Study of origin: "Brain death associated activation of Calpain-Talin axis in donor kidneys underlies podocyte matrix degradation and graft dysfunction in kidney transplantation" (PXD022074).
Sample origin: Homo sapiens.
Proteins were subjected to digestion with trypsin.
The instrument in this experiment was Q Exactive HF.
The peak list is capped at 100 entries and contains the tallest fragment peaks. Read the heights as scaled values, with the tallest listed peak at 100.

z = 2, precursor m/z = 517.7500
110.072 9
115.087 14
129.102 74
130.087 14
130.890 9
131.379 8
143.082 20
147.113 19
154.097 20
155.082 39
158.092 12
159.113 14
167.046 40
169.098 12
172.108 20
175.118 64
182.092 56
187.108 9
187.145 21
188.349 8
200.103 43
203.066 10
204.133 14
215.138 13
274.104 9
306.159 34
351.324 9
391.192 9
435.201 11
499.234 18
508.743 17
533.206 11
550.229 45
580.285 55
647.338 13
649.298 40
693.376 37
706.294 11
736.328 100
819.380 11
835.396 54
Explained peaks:
* 158.092 = y1-17
* 159.113 = VS-28 internal
* 169.098 = VS-18 internal
* 172.108 = a2
* 175.118 = y1
* 182.092 = b2-18
* 187.108 = VS internal
* 200.103 = b2
* 306.159 = y2
* 435.201 = y3
* 508.743 = precursor-18(2+)
* 533.206 = y4-17
* 550.229 = y4
* 649.298 = y5
* 736.328 = y6
* 835.396 = y7
Shortlist: {"QAVSVDEMR": 0.99}
Precursor mass error: -0.8 ppm; Measured neutral mass: 1033.485 Da; Residues the ladder does not order: Q1-A2